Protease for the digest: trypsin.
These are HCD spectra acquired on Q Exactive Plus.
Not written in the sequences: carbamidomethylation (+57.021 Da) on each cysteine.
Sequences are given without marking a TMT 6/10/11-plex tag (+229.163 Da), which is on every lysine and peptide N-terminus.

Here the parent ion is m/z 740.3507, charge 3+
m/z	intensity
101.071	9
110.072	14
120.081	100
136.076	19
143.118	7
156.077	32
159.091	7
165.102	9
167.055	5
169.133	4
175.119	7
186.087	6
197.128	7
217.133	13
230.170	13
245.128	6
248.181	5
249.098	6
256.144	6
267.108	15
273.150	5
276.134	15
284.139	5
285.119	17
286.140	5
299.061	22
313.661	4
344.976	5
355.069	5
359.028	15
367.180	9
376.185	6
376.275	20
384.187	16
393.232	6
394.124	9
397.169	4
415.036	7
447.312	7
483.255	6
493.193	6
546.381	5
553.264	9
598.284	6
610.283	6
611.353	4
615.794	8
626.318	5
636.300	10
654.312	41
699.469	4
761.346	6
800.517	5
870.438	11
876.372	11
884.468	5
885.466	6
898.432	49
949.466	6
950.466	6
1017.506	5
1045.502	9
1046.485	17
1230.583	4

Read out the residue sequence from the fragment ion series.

Precursor at m/z 740.3507 and 3+, hence neutral mass 2218.030 Da.

Reading from the C-terminal end, the y series starts at water plus a proton (19.018):
y1 156.077: +137.059 = H
y2 285.119: +129.042 = E
y3 384.187: +99.068 = V
y4 483.255: +99.068 = V
y5 598.284: +115.029 = D
y6 761.346: +163.062 = Y
y7 876.372: +115.026 = D
y9 1046.485: +170.113 = a gap (could be A + V, or G + L/I, in either order)
From the end of the y ladder to the whole peptide (MH+): 1172.55 = an open gap

Start at 1.007 (a proton) and follow the b series from the N-terminus:
b1 393.232: +392.225 = Y with the terminal +229.16
b2 553.264: +160.032 = C(+57.02)
b3 654.312: +101.048 = T
b5 898.432: +244.120 = a gap (could be F + P, or L/I + M, in either order)
b6 1045.502: +147.070 = F
b8 1230.583: +185.081 = a gap (could be A + N, or G + Q, in either order)

Joining the ladders at b 1045.502 and y 1046.485: 128.06 = Q
Joining the ladders at b 1230.583 and y 1046.485: 57.02 = G
Joining the ladders at b 1230.583 and y 876.372: 113.09 = L/I

So far the sequence reads YCT<244.120>FQGLDYDVVEH, with masses in place of the unread parts. I and L are not distinguished.

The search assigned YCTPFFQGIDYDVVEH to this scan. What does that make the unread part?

PF weighs 244.121, for the gap of 244.120.
The peptide's calculated mass is 2218.024 Da.

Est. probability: 0.99
Fragment assignments:
- y1, 156.08
- y2, 285.12
- y3, 384.19
- y4, 483.26
- y5, 598.28
- y6, 761.35
- y7, 876.37
- y9, 1046.49
- b1, 393.23
- b2, 553.26
- b3, 654.31
- b5, 898.43
- b6, 1045.50
- b8, 1230.58
- y2-18, 267.11
- b3-18, 636.30
- a3, 626.32
- a5, 870.44
- a6, 1017.51
- internal QG, 186.09
- internal PF-28, 217.13
- internal PF, 245.13
- internal FQ, 276.13
- internal GID, 286.14
- internal DYD, 394.12
- internal DYDV, 493.19
- Imm-Q, 101.07
- Imm-H, 110.07
- Imm-F, 120.08
- Imm-Y, 136.08
- cleaved tag, 230.17